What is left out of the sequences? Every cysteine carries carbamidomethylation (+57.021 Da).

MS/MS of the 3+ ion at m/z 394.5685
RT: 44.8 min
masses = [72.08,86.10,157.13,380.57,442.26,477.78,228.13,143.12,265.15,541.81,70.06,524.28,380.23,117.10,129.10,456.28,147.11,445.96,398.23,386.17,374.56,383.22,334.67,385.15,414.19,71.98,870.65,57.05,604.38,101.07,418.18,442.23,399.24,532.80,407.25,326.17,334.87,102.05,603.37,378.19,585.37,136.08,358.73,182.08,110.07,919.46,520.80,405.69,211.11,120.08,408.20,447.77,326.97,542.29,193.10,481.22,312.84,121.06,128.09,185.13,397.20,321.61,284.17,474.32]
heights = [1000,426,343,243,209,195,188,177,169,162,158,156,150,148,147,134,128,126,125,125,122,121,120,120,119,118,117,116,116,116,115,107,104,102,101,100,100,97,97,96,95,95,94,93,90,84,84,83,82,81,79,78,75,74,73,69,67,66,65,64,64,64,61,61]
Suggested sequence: VQAAK(carb)LLMHK
Confidence in the match: very likely, 85%
Alternatives: -
Modified residues: carbamylation on K5 | Precursor mass error: +7.3 ppm | Explained intensity: 37% | Bonds covered: 5 of 9 | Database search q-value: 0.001 | From protein: Acyl-CoA dehydrogenase (acd, I3R3Q8) | Position in protein: 293-302 | Protein's organism: Haloferax mediterranei | Stretches of unproven order: A4-M8
Peak identities:
imm. V	72.08
imm. L/I	86.10
imm. Q	101.07
imm. H	110.07
y1-H2O	129.10
y1	147.11
b2-NH3	211.11
b2	228.13
y2	284.17
y3-H2O	397.20
y6-NH3^2+	398.23
y7^2+	442.26
y8^2+	477.78
b5-NH3	524.28
y9^2+	541.81

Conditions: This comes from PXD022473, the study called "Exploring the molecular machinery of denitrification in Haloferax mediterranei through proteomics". Taxonomy: Haloferax mediterranei ATCC 33500. Protease: trypsin. Note that fragmentation was by CID.